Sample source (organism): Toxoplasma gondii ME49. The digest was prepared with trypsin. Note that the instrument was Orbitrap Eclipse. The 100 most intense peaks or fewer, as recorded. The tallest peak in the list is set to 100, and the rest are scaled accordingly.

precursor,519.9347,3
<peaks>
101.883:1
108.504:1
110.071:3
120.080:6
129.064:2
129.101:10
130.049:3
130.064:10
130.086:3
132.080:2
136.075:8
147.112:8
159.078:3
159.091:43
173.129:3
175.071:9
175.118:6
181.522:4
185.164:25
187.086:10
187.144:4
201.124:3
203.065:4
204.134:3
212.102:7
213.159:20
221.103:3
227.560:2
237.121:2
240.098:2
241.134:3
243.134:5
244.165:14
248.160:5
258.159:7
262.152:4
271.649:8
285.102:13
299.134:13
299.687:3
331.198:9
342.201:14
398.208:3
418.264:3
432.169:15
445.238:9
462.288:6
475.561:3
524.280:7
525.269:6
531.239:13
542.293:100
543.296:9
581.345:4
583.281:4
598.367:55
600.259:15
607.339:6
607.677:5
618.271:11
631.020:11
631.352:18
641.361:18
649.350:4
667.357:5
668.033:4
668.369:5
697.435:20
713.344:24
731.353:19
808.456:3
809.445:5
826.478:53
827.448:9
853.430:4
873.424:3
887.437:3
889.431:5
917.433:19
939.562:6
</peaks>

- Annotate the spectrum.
  y1 +K at 147.112, y2 +P at 244.165, y3 +S at 331.198, y4 +N at 445.238, y5 +P at 542.293, y5++ at 271.649, y6 +V at 641.361, y7 +W at 827.448, b2 +M[+15.9949]H at 285.102, b3 +F at 432.169, b4 +V at 531.239, b5 +S at 618.271, b6 +L at 731.353, b7 +W at 917.433, y1-H2O at 129.101, y1-NH3 at 130.086, y5-H2O at 524.280, y5-NH3 at 525.269, b2-CH4SO at 221.103, b5-H2O at 600.259, b6-CH4SO at 667.357, b6-H2O at 713.344, b7-CH4SO at 853.430, int SL-CO at 173.129, int SL at 201.124, int PN at 212.102, int PNS at 299.134, H immonium at 110.071, F immonium at 120.080, W immonium at 159.091, y5 isotope at 543.296

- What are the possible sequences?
  M[+15.9949]HFVSLWVPNSPK - 99%
Apparently also in the isolation window: VLEVPNIVR, 2+, precursor 519.82. Ions: y1 at 175.118, b2 at 213.159, b3 at 342.201, y5 at 598.367, y6 at 697.435, y7 at 826.478, y8 at 939.562